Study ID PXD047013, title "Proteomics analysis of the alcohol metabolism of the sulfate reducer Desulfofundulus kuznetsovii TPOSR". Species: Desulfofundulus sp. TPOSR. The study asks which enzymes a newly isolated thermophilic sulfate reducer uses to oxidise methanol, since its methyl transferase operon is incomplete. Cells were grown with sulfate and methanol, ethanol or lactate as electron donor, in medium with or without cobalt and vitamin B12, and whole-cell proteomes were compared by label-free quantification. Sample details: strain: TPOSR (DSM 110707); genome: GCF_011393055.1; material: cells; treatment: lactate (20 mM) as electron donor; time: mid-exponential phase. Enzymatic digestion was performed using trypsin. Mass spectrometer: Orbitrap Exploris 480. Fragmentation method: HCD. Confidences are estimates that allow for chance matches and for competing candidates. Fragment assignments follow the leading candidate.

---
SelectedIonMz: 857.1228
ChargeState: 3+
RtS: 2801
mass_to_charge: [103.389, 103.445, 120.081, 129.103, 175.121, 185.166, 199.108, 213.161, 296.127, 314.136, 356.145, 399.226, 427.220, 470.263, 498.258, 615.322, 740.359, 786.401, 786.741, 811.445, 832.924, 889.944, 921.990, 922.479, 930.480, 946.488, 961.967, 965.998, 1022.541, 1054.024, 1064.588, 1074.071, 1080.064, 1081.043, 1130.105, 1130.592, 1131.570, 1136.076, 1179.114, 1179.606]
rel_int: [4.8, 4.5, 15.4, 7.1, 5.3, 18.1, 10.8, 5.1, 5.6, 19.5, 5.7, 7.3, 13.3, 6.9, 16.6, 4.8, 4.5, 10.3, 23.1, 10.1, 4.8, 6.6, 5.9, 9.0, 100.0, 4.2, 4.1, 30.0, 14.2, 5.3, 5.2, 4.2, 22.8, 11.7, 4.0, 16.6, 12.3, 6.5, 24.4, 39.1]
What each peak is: 175.12 y1+; 740.36 y12++; 930.48 y16++; 966.00 y17++; 1022.54 y18++; 1080.06 y19++; 1130.59 y20++; 1179.11 y21++; 786.40 y21+++; 213.16 b2+; 185.17 a2+; 199.11 int PT; 296.13 int PTD-H2O; 314.14 int PTD; 427.22 int PTDL; 498.26 int PTDLA; 786.74 y21+++ isotope; 1179.61 y21++ isotope
Proposed peptide: LVPTDLAPVLAAWSEENRSTMIR
Match confidence: 90%
Modifications: none
Precursor mass error: +3.7 ppm
Intensity explained: 72%
Protein: Glutamine synthetase (SAMN02745219_02631, A0A1M6JK57)
Position in protein: 298-320
Observed mass: 2568.347 Da
Residues whose order the peaks leave open: L1-V2, P8-A11, A12-I22